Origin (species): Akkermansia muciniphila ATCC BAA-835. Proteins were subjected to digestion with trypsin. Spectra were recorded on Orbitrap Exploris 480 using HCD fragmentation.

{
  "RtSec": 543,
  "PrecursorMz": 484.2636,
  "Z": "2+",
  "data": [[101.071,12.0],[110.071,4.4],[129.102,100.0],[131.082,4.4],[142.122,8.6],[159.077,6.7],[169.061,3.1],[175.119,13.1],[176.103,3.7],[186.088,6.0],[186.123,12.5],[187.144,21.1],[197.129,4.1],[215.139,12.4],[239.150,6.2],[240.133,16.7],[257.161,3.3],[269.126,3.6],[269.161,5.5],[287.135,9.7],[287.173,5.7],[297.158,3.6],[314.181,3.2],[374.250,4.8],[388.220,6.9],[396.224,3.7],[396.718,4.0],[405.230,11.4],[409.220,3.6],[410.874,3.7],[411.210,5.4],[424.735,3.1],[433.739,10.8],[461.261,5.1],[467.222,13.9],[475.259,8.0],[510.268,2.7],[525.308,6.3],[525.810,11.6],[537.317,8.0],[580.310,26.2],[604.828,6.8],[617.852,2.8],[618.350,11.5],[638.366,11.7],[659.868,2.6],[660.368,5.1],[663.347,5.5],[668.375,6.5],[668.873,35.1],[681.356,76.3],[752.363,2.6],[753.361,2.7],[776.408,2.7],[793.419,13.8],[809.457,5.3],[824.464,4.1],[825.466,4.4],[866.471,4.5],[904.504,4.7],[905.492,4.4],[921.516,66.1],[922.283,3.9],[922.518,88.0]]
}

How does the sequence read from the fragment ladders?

Converting the precursor at m/z 484.2636 (2+) to neutral mass gives 966.513 Da.

The y-ion series, read from the C-terminus, with a start of 19.018 (water plus a proton):
y1 175.119: +156.101 = R
y3 467.222: +292.103 = a gap (could be E + Y, in either order)
y4 580.310: +113.088 = L/I
y5 681.356: +101.046 = T
y6 809.457: +128.101 = K
y7 866.471: +57.014 = G
Intact peptide (MH+) less the final y ion: 101.05 = T

b ladder, starting at 1.007 for a proton, read from the N-terminus:
b2 159.077: +158.070 = a gap (could be A + S, or G + T, in either order)
b3 287.173: +128.096 = K
b4 388.220: +101.047 = T
b? 793.419: +405.199 = an open gap
From the end of the b ladder to the whole peptide (MH+, less water): 156.09 = R

Partial sequence: TGKTL<292.103>R. Each L may be isoleucine.

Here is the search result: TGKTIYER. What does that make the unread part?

- YE: calculated 292.106, observed 292.103
Calculated mass 966.513 Da; observed 966.513 Da.

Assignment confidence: 0.99
Fragment annotation: a2 (131.082) | b2 (159.077) | y1 (175.119) | b3-18 (269.161) | y2-17 (287.135) | b3 (287.173) | b4 (388.220) | y6-18^2 (396.224) | y6-17^2 (396.718) | y6^2 (405.230) | y7-18^2 (424.735) | y7^2 (433.739) | y3 (467.222) | p-18^2 (475.259) | y4 (580.310) | y5-18 (663.347) | y5 (681.356) | b7 (793.419) | y6 (809.457) | y7 (866.471)
Probable co-eluting peptide: ITGQKPSVTYARK/3 at m/z 483.61, with b2 (215.139) | y3 (374.250) | y4 (537.317) | y5 (638.366) | y7 (824.464) | y8 (921.516)